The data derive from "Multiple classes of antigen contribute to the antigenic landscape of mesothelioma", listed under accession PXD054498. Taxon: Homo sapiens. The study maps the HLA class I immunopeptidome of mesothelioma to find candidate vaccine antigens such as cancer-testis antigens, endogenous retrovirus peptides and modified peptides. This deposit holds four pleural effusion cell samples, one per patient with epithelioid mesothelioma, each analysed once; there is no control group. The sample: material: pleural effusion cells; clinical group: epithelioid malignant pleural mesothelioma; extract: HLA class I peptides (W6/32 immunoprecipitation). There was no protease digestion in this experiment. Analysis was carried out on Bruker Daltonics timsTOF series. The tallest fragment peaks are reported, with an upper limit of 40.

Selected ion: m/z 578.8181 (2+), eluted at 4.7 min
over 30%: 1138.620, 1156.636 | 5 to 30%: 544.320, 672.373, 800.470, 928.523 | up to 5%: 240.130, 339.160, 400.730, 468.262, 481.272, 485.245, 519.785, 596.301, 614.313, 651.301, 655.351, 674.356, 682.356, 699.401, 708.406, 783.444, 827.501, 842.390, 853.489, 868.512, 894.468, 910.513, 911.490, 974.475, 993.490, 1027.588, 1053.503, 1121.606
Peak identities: 544.320 is y4, 672.373 is y5, 800.470 is y6, 400.730 is y6 2+, 928.523 is y7, 1027.588 is y8, 655.351 is y5-NH3, 783.444 is y6-NH3, 911.490 is y7-NH3, 339.160 is b3-H2O, 596.301 is b5-NH3, 708.406 is b6-H2O, 1156.636 is precursor
ID: EVQKQLQQR 99%
PTMs: none
Calculated mass: 1155.6360 Da
Mass error: -12.4 ppm
Intensity explained: 71%
Protein: Nuclear receptor ROR-gamma (RORC, P51449)
Protein positions: 117-125
Species: Homo sapiens
Measured neutral mass: 1155.622 Da